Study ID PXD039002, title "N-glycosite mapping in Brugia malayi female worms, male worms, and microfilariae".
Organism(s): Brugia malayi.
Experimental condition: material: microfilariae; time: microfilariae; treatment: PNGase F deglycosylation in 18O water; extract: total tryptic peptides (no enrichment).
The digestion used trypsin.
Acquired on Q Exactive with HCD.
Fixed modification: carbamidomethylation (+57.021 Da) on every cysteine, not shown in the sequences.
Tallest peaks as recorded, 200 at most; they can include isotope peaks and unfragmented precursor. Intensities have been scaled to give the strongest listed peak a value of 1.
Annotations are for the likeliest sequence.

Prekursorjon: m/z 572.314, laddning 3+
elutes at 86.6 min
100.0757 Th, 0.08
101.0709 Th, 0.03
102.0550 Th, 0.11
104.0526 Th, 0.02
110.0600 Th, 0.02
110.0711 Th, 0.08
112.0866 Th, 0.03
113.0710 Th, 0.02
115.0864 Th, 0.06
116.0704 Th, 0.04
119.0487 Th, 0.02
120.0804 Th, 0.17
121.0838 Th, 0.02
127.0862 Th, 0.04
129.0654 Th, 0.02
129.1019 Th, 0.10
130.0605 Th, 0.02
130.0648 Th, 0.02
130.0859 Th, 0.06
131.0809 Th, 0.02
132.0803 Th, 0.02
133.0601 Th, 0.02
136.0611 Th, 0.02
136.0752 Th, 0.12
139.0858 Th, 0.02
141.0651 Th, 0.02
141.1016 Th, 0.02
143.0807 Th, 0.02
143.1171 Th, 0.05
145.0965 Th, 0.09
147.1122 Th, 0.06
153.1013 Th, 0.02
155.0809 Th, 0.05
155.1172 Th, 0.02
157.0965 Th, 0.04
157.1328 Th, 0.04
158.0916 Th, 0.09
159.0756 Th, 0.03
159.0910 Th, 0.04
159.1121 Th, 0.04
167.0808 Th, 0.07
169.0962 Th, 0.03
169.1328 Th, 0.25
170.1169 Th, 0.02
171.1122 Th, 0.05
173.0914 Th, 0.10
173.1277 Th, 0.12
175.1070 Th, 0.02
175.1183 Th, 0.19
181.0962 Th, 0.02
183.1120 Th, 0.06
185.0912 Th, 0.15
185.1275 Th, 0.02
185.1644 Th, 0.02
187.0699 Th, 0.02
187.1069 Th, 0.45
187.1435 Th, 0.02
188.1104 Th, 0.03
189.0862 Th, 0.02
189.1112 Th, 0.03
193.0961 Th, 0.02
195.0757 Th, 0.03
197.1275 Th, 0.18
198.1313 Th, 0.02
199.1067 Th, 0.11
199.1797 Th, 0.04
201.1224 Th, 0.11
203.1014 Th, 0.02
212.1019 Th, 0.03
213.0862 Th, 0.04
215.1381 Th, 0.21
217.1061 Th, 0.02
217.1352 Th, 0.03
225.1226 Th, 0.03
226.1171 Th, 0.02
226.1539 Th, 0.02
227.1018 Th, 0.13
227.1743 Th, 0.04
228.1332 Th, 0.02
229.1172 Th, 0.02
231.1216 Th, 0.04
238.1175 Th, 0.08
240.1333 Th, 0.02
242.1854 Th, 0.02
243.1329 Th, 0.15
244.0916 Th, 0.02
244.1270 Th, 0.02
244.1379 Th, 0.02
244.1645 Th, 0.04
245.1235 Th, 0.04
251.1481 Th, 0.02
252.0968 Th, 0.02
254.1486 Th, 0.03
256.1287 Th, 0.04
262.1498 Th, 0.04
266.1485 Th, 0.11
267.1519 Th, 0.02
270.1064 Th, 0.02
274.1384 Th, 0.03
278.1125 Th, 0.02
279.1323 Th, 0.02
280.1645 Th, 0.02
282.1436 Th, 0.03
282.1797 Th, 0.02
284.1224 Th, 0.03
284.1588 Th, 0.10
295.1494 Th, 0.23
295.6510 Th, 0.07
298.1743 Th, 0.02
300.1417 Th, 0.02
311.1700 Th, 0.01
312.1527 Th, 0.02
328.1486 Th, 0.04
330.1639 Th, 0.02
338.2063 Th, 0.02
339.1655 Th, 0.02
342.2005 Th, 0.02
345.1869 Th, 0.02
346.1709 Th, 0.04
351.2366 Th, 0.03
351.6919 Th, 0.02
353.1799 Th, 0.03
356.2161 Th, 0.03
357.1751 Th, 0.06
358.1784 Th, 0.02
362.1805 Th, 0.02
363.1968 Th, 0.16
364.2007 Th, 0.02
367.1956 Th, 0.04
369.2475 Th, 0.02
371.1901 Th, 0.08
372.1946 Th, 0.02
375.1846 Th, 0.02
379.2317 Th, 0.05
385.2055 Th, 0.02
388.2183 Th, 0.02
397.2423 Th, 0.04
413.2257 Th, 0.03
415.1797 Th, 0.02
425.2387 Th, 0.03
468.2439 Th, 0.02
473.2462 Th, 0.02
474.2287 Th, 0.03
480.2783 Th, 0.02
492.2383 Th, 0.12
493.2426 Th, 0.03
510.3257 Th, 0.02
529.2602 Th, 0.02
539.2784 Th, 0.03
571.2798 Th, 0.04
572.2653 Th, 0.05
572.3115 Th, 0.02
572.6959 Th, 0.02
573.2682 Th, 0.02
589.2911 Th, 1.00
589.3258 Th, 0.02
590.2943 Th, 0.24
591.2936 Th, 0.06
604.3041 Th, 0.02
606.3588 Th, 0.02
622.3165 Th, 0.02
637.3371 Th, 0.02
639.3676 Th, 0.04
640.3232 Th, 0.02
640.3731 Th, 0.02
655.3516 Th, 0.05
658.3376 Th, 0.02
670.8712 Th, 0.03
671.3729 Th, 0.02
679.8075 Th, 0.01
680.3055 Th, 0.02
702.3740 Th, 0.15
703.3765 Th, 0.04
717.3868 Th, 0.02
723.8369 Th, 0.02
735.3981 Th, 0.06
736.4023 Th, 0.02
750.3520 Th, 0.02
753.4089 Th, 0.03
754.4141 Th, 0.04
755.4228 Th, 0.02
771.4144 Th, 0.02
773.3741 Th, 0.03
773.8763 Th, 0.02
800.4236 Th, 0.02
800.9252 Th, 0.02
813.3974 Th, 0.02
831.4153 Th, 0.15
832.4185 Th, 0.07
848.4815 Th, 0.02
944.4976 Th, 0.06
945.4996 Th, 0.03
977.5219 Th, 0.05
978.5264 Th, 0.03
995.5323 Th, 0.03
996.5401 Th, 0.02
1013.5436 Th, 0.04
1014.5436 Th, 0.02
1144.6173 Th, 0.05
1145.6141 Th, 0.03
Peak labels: y1 = 175.12, y2 = 262.15, y3 = 363.20, y4 = 492.24, y5 = 589.29, y5(2+) = 295.15, y6 = 702.37, y6(2+) = 351.69, y7 = 831.42, y8 = 944.50, y10 = 1144.62, y12(2+) = 670.87, b2 = 173.09, b3 = 274.14, b4 = 375.18, b7 = 658.34, b8 = 771.41, b10 = 1013.54, y1-NH3 = 158.09, y2-H2O = 244.14, y2-NH3 = 245.12, y3-H2O = 345.19, y3-NH3 = 346.17, y4-H2O = 474.23, b2-H2O = 155.08, b3-H2O = 256.13, b4-H2O = 357.18, b7-H2O = 640.32, b8-H2O = 753.41, b10-H2O = 995.53, a2 = 145.10, prec(3+) = 572.31, int. PVS-H2O = 266.15, int. TPV-H2O = 280.16, int. PVS = 284.16, int. TPV = 298.17, int. PET = 328.15, int. ILE-H2O = 338.21, int. ILE = 356.22, int. TPVS = 385.21, int. PVSI = 397.24, int. PETS = 415.18, int. PVSIL = 510.33, int. PVSILE = 639.37, immonium E = 102.06, immonium R-NH3 = 112.09, int. PVS-H2O+i = 267.15, y5(2+)+i = 295.65, b4-H2O+i = 358.18, y3+i = 364.20, y4+i = 493.24, y5+i = 590.29, y5+2i = 591.29, int. PVSILE+i = 640.37, y12(2+)+i = 671.37, y6+i = 703.38, y7+i = 832.42, y8+i = 945.50, b10-H2O+i = 996.54, b10+i = 1014.54, y10+i = 1145.61
Putative peptide: ATTTPVSILEIPETSR - 0.99
Backbone bonds with an ion: 13 of 15; Protein match: Uncharacterized protein (Bma-gei-15, A0A7I4KIW4); Observed mass: 1713.920 Da; Termini: one end was not made by the enzyme